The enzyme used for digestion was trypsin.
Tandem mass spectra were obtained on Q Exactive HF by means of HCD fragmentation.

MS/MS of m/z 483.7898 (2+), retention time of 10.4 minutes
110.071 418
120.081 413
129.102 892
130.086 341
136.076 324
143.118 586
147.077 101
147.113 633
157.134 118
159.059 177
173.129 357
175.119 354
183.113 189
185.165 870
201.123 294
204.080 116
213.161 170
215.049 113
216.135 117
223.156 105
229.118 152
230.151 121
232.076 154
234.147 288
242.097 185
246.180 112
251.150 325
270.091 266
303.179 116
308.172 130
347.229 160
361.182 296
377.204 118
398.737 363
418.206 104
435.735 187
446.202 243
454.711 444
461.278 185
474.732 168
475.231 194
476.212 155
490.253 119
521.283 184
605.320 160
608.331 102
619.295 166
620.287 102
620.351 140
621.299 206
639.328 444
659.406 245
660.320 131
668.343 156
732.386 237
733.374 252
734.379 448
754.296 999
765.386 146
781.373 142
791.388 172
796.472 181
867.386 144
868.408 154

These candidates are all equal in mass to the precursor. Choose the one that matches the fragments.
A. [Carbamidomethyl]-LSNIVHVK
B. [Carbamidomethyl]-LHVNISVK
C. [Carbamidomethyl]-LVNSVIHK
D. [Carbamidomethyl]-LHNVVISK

Option D, [Carbamidomethyl]-LHNVVISK. Matched b and y ion counts: 4 for A, 7 for B, 3 for C and 9 for D.

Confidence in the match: 85%
What each peak is: 110.071 imm(H); 129.102 y1-18; 130.086 y1-17; 143.118 a1; 147.113 y1; 216.135 y2-18; 234.147 y2; 308.172 b2; 347.229 y3; 398.737 y7^2+; 521.283 b4; 620.351 b5; 659.406 y6; 796.472 y7